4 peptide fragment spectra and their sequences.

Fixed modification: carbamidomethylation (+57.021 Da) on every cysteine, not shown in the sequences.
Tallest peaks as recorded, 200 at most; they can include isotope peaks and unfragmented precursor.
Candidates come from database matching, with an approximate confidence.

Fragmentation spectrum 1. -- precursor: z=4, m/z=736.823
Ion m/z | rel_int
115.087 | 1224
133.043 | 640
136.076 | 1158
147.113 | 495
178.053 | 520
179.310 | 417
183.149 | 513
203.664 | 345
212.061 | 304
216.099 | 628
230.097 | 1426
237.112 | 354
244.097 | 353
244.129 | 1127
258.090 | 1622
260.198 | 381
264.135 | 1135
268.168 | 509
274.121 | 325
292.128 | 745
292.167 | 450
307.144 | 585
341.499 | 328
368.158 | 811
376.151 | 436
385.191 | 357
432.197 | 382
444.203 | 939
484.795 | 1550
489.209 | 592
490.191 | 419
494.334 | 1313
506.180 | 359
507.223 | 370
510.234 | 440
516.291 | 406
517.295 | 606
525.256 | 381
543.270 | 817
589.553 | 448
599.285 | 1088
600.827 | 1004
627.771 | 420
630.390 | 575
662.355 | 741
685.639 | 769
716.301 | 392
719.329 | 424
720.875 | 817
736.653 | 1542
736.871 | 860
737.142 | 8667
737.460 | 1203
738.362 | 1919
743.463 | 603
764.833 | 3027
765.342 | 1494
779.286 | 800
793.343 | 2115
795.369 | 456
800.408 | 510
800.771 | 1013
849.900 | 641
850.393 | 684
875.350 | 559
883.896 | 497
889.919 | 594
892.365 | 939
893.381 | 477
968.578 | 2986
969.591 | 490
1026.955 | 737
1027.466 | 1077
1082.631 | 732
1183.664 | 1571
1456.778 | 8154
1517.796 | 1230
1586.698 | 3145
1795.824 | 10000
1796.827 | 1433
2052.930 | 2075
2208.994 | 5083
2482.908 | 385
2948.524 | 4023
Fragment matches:
y1	147.11
y2	307.14
y3	444.20
y4	543.27
y11(2+)	716.30
y12(2+)	764.83
y12(3+)	510.23
y13(2+)	793.34
y14(2+)	849.90
y15	1795.82
y15(3+)	599.29
y17	2052.93
y17(2+)	1026.96
b6	779.29
b7	892.37
y15-17(2+)	889.92
b7-17	875.35
internal PLG	268.17
immonium C(cam)	133.04
immonium Y	136.08
y15 iso1	1796.83
Ranking:
1. YNEDQELPCPLGPGECYELHVHCK	90%
Elemental formula: C126H186N34O42S3 | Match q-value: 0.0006 | Order not shown by the fragments: Y1-E6, P8-C9, G14-H20

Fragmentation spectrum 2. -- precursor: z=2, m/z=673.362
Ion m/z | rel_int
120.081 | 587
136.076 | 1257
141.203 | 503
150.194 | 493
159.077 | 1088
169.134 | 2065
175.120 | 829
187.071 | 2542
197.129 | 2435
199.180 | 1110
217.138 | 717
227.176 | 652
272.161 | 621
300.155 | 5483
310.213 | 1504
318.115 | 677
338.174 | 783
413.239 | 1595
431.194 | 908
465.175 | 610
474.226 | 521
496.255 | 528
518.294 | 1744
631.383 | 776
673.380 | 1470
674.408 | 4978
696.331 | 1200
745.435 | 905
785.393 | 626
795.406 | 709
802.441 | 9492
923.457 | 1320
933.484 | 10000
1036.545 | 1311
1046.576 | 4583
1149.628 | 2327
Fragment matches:
y1	175.12
y4	518.29
y5	631.38
y6	745.44
y7	802.44
y8	933.48
y9	1046.58
b2	187.07
b3	300.16
b4	413.24
a2	159.08
a3	272.16
internal II-28	199.18
internal II	227.18
Ranking:
1. GEIIMGNIELTR	99%
Elemental formula: C57H100N16O19S | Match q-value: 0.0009 | Order not shown by the fragments: G1-E2, E9-T11

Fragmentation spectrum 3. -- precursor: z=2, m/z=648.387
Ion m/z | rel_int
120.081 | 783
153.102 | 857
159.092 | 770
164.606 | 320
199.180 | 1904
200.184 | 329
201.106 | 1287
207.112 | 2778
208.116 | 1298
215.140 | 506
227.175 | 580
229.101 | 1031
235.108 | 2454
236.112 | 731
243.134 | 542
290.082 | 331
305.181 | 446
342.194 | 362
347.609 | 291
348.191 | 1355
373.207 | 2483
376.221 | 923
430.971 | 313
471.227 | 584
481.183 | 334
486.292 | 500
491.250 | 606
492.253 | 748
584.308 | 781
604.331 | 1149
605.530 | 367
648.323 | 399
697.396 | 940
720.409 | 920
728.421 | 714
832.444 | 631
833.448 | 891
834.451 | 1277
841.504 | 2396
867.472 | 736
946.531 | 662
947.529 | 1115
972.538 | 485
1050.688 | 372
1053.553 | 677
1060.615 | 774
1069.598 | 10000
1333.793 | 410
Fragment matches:
y3	373.21
y4	486.29
y6	728.42
y7	841.50
y8	972.54
y9	1069.60
b2	227.18
b6	697.40
a2	199.18
internal PM-28	201.11
internal LE-28	215.14
internal PM	229.10
internal LE	243.13
internal PMLE	471.23
internal PMLEL	584.31
a2 iso1	200.18
Ranking:
1. LLPMLELIPEK	99%
Elemental formula: C61H106N12O16S | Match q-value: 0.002 | Order not shown by the fragments: P9-K11

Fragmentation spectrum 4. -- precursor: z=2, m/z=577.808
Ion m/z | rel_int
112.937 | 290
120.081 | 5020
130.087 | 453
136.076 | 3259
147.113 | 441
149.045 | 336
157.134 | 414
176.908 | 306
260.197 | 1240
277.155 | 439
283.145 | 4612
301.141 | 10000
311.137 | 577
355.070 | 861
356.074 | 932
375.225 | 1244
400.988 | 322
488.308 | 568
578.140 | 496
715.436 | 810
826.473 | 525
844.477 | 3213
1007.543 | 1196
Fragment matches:
y1	147.11
y2	260.20
y3	375.23
y4	488.31
y6	715.44
y7	844.48
y8	1007.54
b2	311.14
y1-17	130.09
y7-18	826.47
a2	283.15
immonium F	120.08
immonium Y	136.08
Ranking:
1. FYENLIDLK	99%
Elemental formula: C55H83N11O16 | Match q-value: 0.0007 | Order not shown by the fragments: N4-L5

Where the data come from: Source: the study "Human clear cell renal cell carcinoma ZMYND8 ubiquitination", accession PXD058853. The sample was sourced from Homo sapiens. The peptides come from proteins digested with trypsin. MS/MS acquired on LTQ Orbitrap Elite. Processing: isotope clusters collapsed and converted to charge 1; other peaks left as measured.